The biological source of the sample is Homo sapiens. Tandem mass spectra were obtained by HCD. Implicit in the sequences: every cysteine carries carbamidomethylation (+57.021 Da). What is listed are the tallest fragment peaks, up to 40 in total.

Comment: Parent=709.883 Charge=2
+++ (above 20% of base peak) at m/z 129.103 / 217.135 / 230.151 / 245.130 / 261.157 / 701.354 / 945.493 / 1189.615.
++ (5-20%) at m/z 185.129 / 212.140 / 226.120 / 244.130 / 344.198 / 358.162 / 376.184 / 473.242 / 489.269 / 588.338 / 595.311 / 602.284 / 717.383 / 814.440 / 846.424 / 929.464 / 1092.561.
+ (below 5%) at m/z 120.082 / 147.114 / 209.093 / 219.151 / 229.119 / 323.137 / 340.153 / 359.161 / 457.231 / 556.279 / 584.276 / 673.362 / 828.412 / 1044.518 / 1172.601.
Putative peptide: TKPFVEEVIDNK
How sure: 0.99
Modifications: none | Explained intensity: 89% | Neutral mass: 1417.751 Da | Residues the ladder does not order: T1-K2
Assigned peaks: imm F at 120.08, y1-H2O at 129.10, y1 at 147.11, b2-H2O at 212.14, internal PF-CO at 217.14, internal VE at 229.12, b2 at 230.15, y2-NH3 at 244.13, internal PF at 245.13, y2 at 261.16, internal VEE-H2O at 340.15, internal PFV at 344.20, internal VEE at 358.16, y3-NH3 at 359.16, y3 at 376.18, internal VEEV at 457.23, internal PFVE at 473.24, y4 at 489.27, y5 at 588.34, y10++ at 595.31, internal PFVEE at 602.28, internal PFVEEV at 701.35, y6 at 717.38, y7-H2O at 828.41, y7 at 846.42, y8 at 945.49, y9 at 1092.56, y10 at 1189.62